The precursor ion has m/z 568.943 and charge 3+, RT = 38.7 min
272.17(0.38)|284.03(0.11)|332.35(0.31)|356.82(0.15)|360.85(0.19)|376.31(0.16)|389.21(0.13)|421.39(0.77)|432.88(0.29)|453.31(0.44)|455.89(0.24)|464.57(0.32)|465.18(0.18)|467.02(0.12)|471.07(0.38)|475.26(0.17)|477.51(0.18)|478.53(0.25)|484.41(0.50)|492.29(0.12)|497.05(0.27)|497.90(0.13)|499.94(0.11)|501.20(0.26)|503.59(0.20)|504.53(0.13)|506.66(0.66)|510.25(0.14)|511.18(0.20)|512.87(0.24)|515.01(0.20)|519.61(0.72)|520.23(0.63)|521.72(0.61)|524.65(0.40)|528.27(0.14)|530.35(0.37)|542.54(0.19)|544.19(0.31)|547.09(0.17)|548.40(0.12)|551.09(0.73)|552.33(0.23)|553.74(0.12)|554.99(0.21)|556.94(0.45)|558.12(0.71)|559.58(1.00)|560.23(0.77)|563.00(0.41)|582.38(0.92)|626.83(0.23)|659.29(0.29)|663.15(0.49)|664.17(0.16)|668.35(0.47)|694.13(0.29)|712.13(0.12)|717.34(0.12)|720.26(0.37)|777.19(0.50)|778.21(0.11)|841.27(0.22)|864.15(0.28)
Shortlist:
#1 [+229.1629]-GDVGPGESGGPLT[+79.9663]PR	very strong, 99%
Chemical formula: C66[13C]4H115N19[15N]O27P
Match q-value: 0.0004
Source protein: ETS domain-containing transcription factor ERF (Erf, P70459)
Position in protein: 517-531
Precursor neutral mass: 1703.807 Da
Residues the ladder does not order: G1-V3, P5-G6, P11-L12, P14-R15
Fragment annotation: 421.39 -> b7++ | 558.12 -> b4 | 521.72 -> b10++ | 777.19 -> y7 | 663.15 -> y5 | 668.35 -> b13-H3PO4++ | 453.31 -> y3 | 563.00 -> prec-H2O+++ | 272.17 -> y2 | 720.26 -> y6 | 464.57 -> b8++ | 432.88 -> y8++ | 864.15 -> y8 | 497.05 -> y9++ | 501.20 -> b3 | 626.83 -> b12++ | 841.27 -> b7 | 664.17 -> y5 M+1 | 389.21 -> y7++ | 712.13 -> b6 | 778.21 -> y7 M+1

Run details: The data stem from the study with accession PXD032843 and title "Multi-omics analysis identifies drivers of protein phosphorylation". Material from Mus musculus was analysed. Recorded for this sample: strain: Collaborative Cross strains (mixed in multiplex); material: liver; treatment: fasted 6 hours; extract: Fe-NTA phosphopeptide enrichment; multiplexed samples: male and female mice of 58 Collaborative Cross strains plus pooled reference. Digest: trypsin. The peptide ions were fragmented by CID. MS2 resolution: low (0.5 m/z tolerance).